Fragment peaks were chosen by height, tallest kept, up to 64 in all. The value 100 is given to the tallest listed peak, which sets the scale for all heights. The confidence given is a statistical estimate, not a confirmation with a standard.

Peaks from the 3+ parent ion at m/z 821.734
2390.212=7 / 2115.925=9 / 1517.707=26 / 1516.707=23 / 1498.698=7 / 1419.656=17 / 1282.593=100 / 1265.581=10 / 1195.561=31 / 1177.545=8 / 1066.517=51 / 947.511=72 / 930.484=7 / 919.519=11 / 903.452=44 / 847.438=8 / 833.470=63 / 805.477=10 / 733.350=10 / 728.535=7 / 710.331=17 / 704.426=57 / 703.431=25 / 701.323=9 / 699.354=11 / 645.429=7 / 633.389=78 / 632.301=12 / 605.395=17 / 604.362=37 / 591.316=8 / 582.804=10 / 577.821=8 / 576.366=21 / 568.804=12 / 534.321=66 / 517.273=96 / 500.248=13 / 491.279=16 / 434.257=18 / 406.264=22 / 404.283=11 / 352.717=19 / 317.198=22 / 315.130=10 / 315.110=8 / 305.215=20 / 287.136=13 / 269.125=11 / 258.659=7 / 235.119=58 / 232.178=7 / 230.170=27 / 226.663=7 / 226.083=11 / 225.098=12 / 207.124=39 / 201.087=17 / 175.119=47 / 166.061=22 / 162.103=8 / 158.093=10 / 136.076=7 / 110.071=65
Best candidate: (+304.21)-TQVAENPHSEYGLTDNVER - confident, 99%
Modifications: a TMTpro tag on the N-terminus
Calculated monoisotopic mass: 2462.1998 Da
Matched intensity: 78%
Backbone bonds with an ion: 15 of 18
Protein match: Protein dpy-30 homolog (DPY30, Q9C005)
Residues: 11-29
Measured neutral mass: 2462.180 Da
Cleavage: one end was not made by the enzyme
Annotated peaks: 110.071: immonium H; 136.076: immonium Y; 158.093: y1-NH3; 175.119: y1; 201.087: int(AE); 207.124: int(PH-CO); 225.098: int(HS); 235.119: int(PH); 287.136: y2-NH3; 305.215: cleaved tag; 315.130: int(AEN); 406.264: b1; 500.248: y4-NH3; 517.273: y4; 534.321: b2; 582.804: b8-NH3(2+); 591.316: b8(2+); 605.395: a3; 632.301: y5; 633.389: b3; 699.354: b10(2+); 701.323: y12-H2O(2+); 704.426: b4; 710.331: y12(2+); 733.350: y6; 805.477: a5; 833.470: b5; 903.452: y8; 919.519: a6; 930.484: b6-NH3; 947.511: b6; 1066.517: y9; 1177.545: y10-H2O; 1195.561: y10; 1282.593: y11; 1419.656: y12; 1498.698: y13-H2O; 1516.707: y13; 1517.707: y13 isotope

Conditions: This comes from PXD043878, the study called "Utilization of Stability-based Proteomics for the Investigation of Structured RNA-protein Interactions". Material from Homo sapiens was analysed. Sample conditions: strain: LNCaP; material: nuclear lysate. Cleaved with trypsin. MS2 spectra: HCD, acquired on Orbitrap Exploris 480.